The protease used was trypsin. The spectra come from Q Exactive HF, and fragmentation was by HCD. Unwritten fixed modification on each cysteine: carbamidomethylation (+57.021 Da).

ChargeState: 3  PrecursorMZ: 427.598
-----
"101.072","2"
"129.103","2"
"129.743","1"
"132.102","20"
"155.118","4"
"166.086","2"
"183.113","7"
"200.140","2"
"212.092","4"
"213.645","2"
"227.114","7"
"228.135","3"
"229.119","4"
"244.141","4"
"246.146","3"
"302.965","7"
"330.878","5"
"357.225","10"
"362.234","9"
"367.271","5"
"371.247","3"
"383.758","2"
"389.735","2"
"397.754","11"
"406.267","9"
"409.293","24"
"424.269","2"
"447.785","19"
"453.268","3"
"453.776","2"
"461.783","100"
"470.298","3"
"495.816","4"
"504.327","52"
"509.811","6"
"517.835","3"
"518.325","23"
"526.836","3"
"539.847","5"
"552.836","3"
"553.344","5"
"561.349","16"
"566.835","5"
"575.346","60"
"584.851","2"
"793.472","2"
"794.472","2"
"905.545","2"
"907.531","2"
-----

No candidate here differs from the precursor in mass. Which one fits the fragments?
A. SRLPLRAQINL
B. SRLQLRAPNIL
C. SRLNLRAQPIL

Best fit: A
Matches among the b and y ions: 9 for A, 5 for B and 5 for C.

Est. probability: 0.99
What each peak is:
- b8²⁺, 461.783
- b10²⁺, 575.346
- b9²⁺, 518.325
- y1, 132.102
- b7²⁺, 397.754
- b3, 357.225
- b6²⁺, 362.234
- b2-NH3, 227.114
- b9-NH3²⁺, 509.811
- b10-NH3²⁺, 566.835
- b2, 244.141
- y2-NH3, 229.119
- b8-NH3²⁺, 453.268
- y2, 246.146
- y2-H2O, 228.135
- y8-NH3, 907.531
- immonium Q, 101.072